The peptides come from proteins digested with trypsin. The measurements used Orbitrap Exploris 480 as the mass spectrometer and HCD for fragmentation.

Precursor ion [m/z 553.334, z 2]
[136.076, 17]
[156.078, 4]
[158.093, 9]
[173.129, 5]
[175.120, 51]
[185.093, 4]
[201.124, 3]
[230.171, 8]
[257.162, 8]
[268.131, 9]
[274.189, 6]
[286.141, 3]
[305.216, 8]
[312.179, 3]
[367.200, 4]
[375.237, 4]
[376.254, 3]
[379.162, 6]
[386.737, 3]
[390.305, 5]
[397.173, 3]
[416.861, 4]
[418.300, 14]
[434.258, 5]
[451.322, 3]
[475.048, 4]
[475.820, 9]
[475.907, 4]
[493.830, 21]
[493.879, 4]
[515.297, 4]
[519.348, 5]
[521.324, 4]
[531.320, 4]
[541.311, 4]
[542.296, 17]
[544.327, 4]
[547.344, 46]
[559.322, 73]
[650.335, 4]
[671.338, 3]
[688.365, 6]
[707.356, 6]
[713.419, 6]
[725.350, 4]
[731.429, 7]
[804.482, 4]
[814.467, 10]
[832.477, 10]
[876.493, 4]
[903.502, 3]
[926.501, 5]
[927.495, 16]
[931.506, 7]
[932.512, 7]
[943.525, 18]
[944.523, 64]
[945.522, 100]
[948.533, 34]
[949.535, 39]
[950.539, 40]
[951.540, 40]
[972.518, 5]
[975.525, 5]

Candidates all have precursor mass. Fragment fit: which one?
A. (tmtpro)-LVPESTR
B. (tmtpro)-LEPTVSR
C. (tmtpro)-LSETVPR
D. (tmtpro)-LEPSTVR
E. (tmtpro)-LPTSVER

Select D ((tmtpro)-LEPSTVR).

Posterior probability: 95%
Fragment assignments:
158.093	y1-17
175.120	y1
257.162	y2-17
268.131	internal PST-18
274.189	y2
286.141	internal PST
305.216	tag ion
375.237	y3
390.305	a1
418.300	b1
519.348	a2
541.311	y5-18
542.296	y5-17
544.327	precursor-18(2+)
547.344	b2
559.322	y5
671.338	y6-17
688.365	y6
713.419	b4-18
731.429	b4
804.482	a5
814.467	b5-18
832.477	b5